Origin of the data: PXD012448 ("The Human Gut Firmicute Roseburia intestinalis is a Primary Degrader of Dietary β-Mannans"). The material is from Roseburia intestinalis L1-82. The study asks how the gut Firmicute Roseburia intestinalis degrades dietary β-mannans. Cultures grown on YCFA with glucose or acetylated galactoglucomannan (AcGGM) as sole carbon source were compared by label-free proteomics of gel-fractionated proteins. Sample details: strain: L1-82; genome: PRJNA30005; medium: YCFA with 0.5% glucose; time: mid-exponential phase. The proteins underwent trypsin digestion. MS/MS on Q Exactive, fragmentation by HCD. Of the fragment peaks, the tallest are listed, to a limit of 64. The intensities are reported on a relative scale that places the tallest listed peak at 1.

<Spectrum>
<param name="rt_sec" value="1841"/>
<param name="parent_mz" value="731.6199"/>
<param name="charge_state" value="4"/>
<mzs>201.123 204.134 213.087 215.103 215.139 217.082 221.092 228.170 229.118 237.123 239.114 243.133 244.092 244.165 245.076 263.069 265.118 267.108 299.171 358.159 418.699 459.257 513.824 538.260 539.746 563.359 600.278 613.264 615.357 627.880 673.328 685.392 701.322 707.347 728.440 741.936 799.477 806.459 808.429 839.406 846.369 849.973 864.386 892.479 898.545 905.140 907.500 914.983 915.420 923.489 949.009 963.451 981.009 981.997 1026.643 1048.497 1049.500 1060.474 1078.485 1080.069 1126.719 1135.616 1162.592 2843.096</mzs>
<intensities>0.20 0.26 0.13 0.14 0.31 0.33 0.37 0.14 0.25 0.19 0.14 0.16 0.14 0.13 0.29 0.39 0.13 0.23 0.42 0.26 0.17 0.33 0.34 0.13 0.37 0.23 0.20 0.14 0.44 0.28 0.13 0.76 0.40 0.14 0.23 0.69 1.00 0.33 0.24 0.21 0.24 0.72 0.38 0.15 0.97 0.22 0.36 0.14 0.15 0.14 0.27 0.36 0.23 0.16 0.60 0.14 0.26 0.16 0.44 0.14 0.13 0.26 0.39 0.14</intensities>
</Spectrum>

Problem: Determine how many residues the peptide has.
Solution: It has 25 residues.

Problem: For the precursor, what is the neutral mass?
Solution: 2922.450 Da, where the mass equals 4 times (m/z − 1.00728).

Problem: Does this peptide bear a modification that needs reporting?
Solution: Yes. Reportable: oxidation on M10.

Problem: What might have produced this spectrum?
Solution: YGIEHTYVDM[Oxidation]SELDEVKVAIRPNTK
ID confidence: 0.99
Other candidates: none close

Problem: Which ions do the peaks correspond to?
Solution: 201.123: int LD-CO, 215.103: int VD, 215.139: int IE-CO, 217.082: int SE, 221.092: b(2)+, 228.170: int VK, 229.118: int LD, 237.123: int TY-CO, 239.114: int HT, 243.133: int IE, 245.076: int DE, 263.069: int DM[Oxidation], 265.118: int TY, 267.108: int EH, 358.159: int ELD, 459.257: y(4)+, 513.824: y(9)++, 539.746: b(9)++, 563.359: y(10)++, 600.278: b(5)+, 613.264: b(10)++, 615.357: y(5)+, 627.880: y(11)++, 673.328: a(6)+, 685.392: y(12)++, 701.322: b(6)+, 728.440: y(6)+, 741.936: y(13)++, 799.477: y(7)+, 806.459: y(14)++, 849.973: y(15)++, 864.386: b(7)+, 898.545: y(8)+, 914.983: y(16)-NH3++, 923.489: y(16)++, 949.009: y(17)-CH4SO++, 963.451: b(8)+, 981.009: y(17)++, 1026.643: y(9)+, 1060.474: b(9)-H2O+, 1078.485: b(9)+, 1162.592: y(20)++

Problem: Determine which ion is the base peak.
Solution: The annotation at m/z 799.477 is y(7)+, which stands for the last 7 residues (AIRPNTK), charge 1+.

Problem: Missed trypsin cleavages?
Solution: The enzyme failed to cut after K17, giving a count of 1.

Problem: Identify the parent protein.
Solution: Cys/Met metabolism PLP-dependent enzyme (mccB, C7GD73), residues 127 to 151.

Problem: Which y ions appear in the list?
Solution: y4, y5, y6, y7, y8, y9, y10, y11, y12, y13, y14, y15, y16, y17 and y20.